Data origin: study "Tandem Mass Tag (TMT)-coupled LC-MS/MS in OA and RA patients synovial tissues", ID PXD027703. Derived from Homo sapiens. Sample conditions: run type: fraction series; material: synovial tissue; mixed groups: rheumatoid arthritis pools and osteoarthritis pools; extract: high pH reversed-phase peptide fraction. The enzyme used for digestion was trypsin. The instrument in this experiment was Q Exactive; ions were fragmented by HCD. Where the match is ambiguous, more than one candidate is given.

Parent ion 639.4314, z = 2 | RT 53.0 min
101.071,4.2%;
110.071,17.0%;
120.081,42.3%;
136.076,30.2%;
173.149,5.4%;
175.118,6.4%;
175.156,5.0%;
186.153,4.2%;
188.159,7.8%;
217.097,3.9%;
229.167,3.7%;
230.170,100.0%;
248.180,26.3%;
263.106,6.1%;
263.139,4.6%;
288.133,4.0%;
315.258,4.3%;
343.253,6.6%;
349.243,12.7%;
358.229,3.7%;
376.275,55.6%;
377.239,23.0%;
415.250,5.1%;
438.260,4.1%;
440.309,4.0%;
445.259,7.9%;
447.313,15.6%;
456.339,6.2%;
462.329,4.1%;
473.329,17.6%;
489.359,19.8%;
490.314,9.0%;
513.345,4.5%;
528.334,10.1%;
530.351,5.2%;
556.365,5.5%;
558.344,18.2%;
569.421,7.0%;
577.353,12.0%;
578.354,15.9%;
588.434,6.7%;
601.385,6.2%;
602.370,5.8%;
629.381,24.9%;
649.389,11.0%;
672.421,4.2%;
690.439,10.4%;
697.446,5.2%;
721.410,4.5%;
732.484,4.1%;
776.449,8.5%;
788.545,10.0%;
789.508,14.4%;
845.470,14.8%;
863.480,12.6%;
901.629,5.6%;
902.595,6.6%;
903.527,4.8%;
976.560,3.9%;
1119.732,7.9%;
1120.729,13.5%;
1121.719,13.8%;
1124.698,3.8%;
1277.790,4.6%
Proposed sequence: [+229.1629]-FISLVLK[+229.1629]
Certainty: 30%
Other possibilities: [+229.1629]-FLSIVLK[+229.1629] (confidence 30%); [+229.1629]-FLVTVIK[+229.1629] (confidence 30%)
Assigned peaks (best match):
101.071,4.2% = n/a;
110.071,17.0% = n/a;
120.081,42.3% = imm. F;
136.076,30.2% = n/a;
173.149,5.4% = n/a;
175.118,6.4% = n/a;
175.156,5.0% = n/a;
186.153,4.2% = n/a;
188.159,7.8% = n/a;
217.097,3.9% = n/a;
229.167,3.7% = n/a;
230.170,100.0% = intact tag;
248.180,26.3% = n/a;
263.106,6.1% = n/a;
263.139,4.6% = n/a;
288.133,4.0% = n/a;
315.258,4.3% = n/a;
343.253,6.6% = n/a;
349.243,12.7% = a1;
358.229,3.7% = n/a;
376.275,55.6% = y1;
377.239,23.0% = b1;
415.250,5.1% = n/a;
438.260,4.1% = n/a;
440.309,4.0% = n/a;
445.259,7.9% = n/a;
447.313,15.6% = n/a;
456.339,6.2% = n/a;
462.329,4.1% = a2;
473.329,17.6% = n/a;
489.359,19.8% = y2;
490.314,9.0% = n/a;
513.345,4.5% = n/a;
528.334,10.1% = n/a;
530.351,5.2% = n/a;
556.365,5.5% = n/a;
558.344,18.2% = n/a;
569.421,7.0% = n/a;
577.353,12.0% = b3;
578.354,15.9% = n/a;
588.434,6.7% = y3;
601.385,6.2% = n/a;
602.370,5.8% = n/a;
629.381,24.9% = n/a;
649.389,11.0% = n/a;
672.421,4.2% = b4-H2O;
690.439,10.4% = b4;
697.446,5.2% = n/a;
721.410,4.5% = n/a;
732.484,4.1% = n/a;
776.449,8.5% = n/a;
788.545,10.0% = y5;
789.508,14.4% = b5;
845.470,14.8% = n/a;
863.480,12.6% = n/a;
901.629,5.6% = y6;
902.595,6.6% = b6;
903.527,4.8% = n/a;
976.560,3.9% = n/a;
1119.732,7.9% = n/a;
1120.729,13.5% = n/a;
1121.719,13.8% = n/a;
1124.698,3.8% = n/a;
1277.790,4.6% = n/a
Looks chimeric with: [+229.1629]-SAGLAFSLYQAMAK[+229.1629] (3+), giving 445.259 -> b3 | 447.313 -> y2 | 558.344 -> b4 | 578.354 -> y3 | 629.381 -> b5 | 649.389 -> y4 | 776.449 -> b6 | 863.480 -> b7